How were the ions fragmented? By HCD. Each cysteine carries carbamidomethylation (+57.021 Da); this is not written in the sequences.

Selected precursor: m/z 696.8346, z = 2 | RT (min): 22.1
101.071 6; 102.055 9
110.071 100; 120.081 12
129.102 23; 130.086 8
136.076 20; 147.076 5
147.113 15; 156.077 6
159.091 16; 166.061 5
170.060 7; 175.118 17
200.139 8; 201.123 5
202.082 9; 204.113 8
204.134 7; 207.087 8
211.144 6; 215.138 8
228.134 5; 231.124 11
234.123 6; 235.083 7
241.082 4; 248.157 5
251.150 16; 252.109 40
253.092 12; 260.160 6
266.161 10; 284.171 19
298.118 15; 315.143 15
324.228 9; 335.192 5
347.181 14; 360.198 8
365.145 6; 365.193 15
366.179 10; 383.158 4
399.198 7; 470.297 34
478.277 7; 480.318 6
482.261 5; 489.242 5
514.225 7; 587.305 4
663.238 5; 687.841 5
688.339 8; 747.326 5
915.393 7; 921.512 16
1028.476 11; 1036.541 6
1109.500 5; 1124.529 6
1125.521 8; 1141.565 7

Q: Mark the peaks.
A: y1 (147.113); y2 (284.171); y3 (399.198); y4 (514.225); y7 (915.393); y8 (1028.476); y9 (1141.565); b2 (252.109); b3 (365.193); b4 (478.277); b9 (1109.500); y1-18 (129.102); y1-17 (130.086); y2-18 (266.161); y9-17 (1124.529); b2-17 (235.083); b3-18 (347.181); NI-28 internal (200.139); NI internal (228.134); DH internal (253.092); immonium Q (101.071); immonium H (110.071)

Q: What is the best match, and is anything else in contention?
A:
- HNIICLQN(+0.98)DHK 95%